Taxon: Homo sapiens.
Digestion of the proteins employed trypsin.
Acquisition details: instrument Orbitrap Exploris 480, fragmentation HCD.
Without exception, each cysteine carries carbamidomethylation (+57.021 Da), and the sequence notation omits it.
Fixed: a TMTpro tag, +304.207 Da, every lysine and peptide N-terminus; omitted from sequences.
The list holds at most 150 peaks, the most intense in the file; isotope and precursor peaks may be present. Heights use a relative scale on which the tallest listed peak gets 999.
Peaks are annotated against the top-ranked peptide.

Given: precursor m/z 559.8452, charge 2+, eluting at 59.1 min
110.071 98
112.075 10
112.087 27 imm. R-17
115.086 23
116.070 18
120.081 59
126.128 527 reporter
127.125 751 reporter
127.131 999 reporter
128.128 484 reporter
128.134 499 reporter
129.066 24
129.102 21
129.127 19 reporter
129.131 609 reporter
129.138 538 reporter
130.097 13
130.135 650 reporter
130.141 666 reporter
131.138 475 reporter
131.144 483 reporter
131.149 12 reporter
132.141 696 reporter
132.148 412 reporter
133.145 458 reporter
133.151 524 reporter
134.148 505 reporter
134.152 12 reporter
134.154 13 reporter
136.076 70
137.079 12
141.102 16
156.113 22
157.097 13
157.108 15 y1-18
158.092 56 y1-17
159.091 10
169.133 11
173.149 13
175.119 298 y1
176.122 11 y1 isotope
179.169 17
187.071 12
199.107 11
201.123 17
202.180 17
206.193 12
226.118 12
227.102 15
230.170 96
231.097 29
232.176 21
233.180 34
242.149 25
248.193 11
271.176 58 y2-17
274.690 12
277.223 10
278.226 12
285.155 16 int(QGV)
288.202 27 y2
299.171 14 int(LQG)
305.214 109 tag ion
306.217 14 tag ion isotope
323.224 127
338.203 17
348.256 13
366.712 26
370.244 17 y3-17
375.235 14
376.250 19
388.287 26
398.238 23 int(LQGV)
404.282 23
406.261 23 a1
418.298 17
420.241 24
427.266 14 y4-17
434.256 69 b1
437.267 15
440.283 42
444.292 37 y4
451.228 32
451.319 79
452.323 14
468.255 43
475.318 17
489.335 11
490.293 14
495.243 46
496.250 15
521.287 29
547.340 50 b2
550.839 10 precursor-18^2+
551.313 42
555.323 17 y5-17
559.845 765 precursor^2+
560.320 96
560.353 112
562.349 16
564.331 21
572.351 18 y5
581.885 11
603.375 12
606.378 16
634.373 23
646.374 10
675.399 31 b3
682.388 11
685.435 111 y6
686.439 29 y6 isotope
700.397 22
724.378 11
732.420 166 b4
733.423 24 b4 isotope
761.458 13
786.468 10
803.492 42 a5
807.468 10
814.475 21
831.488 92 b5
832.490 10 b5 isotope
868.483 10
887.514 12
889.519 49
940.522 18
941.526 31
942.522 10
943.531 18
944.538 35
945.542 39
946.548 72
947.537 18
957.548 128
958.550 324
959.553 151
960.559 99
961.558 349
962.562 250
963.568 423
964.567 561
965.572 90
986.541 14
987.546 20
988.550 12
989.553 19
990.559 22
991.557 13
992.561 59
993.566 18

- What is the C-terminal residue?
  Arginine [R].

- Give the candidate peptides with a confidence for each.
  ELQGVLR (99%)

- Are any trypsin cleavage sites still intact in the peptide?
  No, none.

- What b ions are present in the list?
  b1, b2, b3, b4 and b5.

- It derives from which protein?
  Plakophilin-1 (PKP1, Q13835), residues 716 to 722; the same sequence is also encoded elsewhere (other genes: 2).